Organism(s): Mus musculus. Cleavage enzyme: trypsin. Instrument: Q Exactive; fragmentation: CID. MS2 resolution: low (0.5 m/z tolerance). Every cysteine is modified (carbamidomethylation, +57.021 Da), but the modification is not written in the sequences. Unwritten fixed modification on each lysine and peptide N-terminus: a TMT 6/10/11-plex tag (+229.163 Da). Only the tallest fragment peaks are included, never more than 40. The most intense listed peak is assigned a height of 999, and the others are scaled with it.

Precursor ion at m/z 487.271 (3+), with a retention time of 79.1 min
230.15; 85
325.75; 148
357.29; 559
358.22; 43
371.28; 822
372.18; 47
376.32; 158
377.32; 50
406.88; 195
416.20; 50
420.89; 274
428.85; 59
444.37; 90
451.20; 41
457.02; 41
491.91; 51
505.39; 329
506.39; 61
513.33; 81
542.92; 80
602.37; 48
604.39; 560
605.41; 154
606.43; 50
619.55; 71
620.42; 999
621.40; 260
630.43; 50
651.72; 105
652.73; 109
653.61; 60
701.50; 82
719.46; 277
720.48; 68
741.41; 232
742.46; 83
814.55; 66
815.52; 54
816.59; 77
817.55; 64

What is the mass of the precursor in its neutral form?
The expression (m/z − 1.00728) × 3 evaluates to 1458.791 Da.

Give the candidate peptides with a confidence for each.
TICHVDEK
Match confidence: 0.99

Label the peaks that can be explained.
376.32 y1, 505.39 y2, 620.42 y3, 719.46 y4, 428.85 y5 2+, 444.37 b2, 604.39 b3, 741.41 b4, 371.28 b4 2+, 420.89 b5 2+, 542.92 b7 2+, 602.37 y3-H2O, 701.50 y4-H2O, 377.32 y1 M+1, 506.39 y2 M+1, 605.41 b3 M+1, 621.40 y3 M+1, 720.48 y4 M+1, 742.46 b4 M+1

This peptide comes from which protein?
Nebulin (Neb, A0A571BF58), residues 141 to 148; it is shared, with other genes numbering 1.

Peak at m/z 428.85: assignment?
At m/z 428.85 the ion is y5 2+, which denotes the last 5 residues (HVDEK), charge 2+.

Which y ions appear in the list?
y1, y2, y3, y4 and y5.